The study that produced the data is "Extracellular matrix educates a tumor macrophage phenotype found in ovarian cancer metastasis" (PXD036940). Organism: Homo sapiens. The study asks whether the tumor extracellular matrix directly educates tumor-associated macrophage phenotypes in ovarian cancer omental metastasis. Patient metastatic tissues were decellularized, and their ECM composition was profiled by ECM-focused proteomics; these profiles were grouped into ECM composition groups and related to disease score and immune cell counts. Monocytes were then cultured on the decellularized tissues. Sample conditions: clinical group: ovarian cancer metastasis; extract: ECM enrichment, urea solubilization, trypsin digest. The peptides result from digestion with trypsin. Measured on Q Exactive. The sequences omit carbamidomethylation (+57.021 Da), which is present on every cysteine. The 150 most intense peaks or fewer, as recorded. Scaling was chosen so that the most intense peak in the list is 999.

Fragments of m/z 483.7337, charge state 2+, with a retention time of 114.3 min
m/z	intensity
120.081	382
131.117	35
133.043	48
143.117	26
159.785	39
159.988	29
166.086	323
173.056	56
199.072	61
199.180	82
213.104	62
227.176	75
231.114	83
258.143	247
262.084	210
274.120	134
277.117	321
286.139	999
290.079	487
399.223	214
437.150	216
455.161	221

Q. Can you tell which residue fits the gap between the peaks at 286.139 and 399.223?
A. The spacing comes out at 113.084. That corresponds to leucine or isoleucine (L/I), residue mass 113.084.

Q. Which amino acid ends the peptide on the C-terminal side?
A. F, phenylalanine.

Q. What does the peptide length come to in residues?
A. Length: 8 residues.

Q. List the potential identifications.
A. DGIILCEF
Estimated confidence: 0.98
Alternative assignments: none found

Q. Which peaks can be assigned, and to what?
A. immonium F = 120.08, immonium C(cam) = 133.04, y1 = 166.09, b2 = 173.06, int. II-CO = 199.18, int. II = 227.18, a3 = 258.14, int. CE-CO = 262.08, int. LC = 274.12, y2-H2O = 277.12, b3 = 286.14, int. CE = 290.08, b4 = 399.22, y3-H2O = 437.15, y3 = 455.16

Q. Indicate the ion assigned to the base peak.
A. The peak at m/z 286.139 is b3: the first 3 residues (DGI), charge 1+.